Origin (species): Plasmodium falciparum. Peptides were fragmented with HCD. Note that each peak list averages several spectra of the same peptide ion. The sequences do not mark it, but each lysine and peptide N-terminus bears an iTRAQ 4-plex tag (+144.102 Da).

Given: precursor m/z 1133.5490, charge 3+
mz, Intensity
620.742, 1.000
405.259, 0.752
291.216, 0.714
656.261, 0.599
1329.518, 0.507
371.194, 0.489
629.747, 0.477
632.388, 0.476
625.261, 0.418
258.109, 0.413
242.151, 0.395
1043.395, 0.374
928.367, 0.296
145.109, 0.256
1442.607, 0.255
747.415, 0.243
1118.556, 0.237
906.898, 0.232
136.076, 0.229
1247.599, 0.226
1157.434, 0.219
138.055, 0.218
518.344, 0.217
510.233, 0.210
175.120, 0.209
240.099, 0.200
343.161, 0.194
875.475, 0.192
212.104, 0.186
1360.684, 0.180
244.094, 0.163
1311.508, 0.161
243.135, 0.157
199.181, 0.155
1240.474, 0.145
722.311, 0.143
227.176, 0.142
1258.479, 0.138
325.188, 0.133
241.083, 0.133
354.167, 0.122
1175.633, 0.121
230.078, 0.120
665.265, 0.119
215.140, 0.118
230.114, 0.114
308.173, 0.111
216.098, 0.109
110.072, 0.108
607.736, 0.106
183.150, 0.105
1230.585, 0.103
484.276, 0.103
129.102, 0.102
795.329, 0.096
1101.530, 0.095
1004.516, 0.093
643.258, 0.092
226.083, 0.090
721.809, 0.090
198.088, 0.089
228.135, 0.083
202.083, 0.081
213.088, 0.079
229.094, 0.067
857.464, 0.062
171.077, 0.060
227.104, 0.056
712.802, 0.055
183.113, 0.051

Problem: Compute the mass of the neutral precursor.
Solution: 3397.625 Da, where the mass equals 3 times (m/z − 1.00728).

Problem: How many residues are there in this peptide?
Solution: 27 residues in total.

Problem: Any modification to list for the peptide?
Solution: No modification to report.

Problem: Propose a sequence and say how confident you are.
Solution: YSDDSTDDNTAILQELILENEQDNLNK
Est. probability: 99%
Alternative assignments: none close

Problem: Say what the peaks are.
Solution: 405.259 -> y2, 291.216 -> y1, 1329.518 -> b11, 371.194 -> int(LQE), 632.388 -> y4, 625.261 -> b4, 258.109 -> int(QE), 242.151 -> int(LQ), 1043.395 -> b8, 928.367 -> b7, 145.109 -> intact tag, 1442.607 -> b12, 747.415 -> y5, 1118.556 -> y8, 136.076 -> immonium Y, 1247.599 -> y9, 1157.434 -> b9, 518.344 -> y3, 510.233 -> b3, 240.099 -> int(QE-18), 343.161 -> int(DNL), 875.475 -> y6, 1360.684 -> y10, 244.094 -> int(EN), 1311.508 -> b11-18, 243.135 -> int(EL), 199.181 -> int(IL-28), 1240.474 -> b10-18, 227.176 -> int(IL), 1258.479 -> b10, 230.078 -> int(DN), 215.140 -> int(EL-28), 230.114 -> int(QE-28), 308.173 -> b1, 216.098 -> int(NT), 1230.585 -> y9-17, 484.276 -> int(ILQE), 795.329 -> b6-18, 1101.530 -> y8-17, 1004.516 -> y7, 226.083 -> int(EN-18), 198.088 -> int(NT-18), 228.135 -> int(NL), 202.083 -> int(DN-28), 857.464 -> y6-18

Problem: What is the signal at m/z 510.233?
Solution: For m/z 510.233, the assignment is b3: the first 3 residues (YSD), charge 1+.